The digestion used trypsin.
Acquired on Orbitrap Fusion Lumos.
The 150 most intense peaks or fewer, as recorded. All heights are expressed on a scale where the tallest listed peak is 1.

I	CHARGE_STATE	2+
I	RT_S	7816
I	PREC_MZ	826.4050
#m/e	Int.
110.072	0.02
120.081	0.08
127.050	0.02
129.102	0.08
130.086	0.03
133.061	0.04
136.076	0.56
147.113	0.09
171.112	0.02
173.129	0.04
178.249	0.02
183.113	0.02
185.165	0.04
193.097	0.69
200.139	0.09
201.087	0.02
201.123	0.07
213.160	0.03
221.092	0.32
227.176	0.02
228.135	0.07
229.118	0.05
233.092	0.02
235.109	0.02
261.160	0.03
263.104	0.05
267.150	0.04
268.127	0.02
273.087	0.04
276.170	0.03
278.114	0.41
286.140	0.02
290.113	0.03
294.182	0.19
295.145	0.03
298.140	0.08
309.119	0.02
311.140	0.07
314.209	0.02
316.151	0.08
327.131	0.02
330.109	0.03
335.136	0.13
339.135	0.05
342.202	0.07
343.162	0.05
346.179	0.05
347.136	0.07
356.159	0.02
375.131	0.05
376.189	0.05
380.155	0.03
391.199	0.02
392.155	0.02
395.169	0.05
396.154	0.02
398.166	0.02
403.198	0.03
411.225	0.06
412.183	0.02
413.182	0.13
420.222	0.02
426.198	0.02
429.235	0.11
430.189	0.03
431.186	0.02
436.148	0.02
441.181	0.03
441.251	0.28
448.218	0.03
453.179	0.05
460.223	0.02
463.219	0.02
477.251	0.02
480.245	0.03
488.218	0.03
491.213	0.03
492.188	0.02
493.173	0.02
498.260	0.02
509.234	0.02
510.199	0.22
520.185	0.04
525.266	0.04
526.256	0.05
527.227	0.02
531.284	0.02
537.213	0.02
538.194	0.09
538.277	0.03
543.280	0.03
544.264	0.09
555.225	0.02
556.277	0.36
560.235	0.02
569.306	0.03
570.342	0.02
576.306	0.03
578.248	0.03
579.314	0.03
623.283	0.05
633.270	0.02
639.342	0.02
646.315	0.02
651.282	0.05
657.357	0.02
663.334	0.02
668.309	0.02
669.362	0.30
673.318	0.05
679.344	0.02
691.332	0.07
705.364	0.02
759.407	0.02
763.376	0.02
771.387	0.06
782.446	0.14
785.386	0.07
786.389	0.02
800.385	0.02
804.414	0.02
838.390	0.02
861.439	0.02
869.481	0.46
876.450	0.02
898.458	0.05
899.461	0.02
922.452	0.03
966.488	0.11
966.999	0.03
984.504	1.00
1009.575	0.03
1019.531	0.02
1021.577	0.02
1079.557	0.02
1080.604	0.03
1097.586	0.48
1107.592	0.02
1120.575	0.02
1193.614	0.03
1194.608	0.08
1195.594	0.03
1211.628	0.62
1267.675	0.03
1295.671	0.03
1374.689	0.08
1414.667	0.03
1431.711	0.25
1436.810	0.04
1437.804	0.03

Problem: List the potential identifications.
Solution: GYGYNIDSLLDFFK
Reliability: firm

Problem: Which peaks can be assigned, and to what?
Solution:
| m/z | ion |
|---|---|
| 984.50 | y8 |
| 193.10 | a2 |
| 1211.63 | y10 |
| 136.08 | immonium Y |
| 1097.59 | y9 |
| 869.48 | y7 |
| 278.11 | b3 |
| 556.28 | y4 |
| 221.09 | b2 |
| 669.36 | y5 |
| 441.25 | y3 |
| 1431.71 | y12 |
| 294.18 | y2 |
| 782.45 | y6 |
| 413.18 | a4 |
| 335.14 | int(GYN) |
| 429.24 | int(IDSL) |
| 966.49 | y8-H2O |
| 538.19 | b5-NH3 |
| 147.11 | y1 |
| 200.14 | int(NI-CO) |
| 316.15 | int(IDS) |
| 298.14 | int(IDS-H2O) |
| 129.10 | y1-H2O |
| 1194.61 | y10-NH3 |
| 1374.69 | y11 |
| 120.08 | immonium F |
| 228.14 | int(NI) |
| 342.20 | int(LLD) |
| 201.12 | int(SL) |
| 229.12 | int(ID) |
| 376.19 | int(LDF) |
| 343.16 | int(NID) |
| 651.28 | b6-NH3 |
| 263.10 | int(DF) |
| 267.15 | int(FF-CO) |
| 173.13 | int(SL-CO) |
| 130.09 | y1-NH3 |
| 448.22 | int(GYNI) |
| 295.15 | int(FF) |
| 1193.61 | y10-H2O |
| 441.18 | b4 |
| 276.17 | y2-H2O |
| 235.11 | int(DF-CO) |
| 679.34 | y11-NH3++ |
| 183.11 | int(SL-H2O) |
| 668.31 | b6 |
| 527.23 | a5 |
| 537.21 | b5-H2O |
| 555.23 | b5 |
| 314.21 | int(SLL) |
| 227.18 | int(LL) |
| 391.20 | int(YNI) |

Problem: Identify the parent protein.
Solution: Redox-sensing transcriptional repressor Rex (rex, P60385), residues 63 to 76.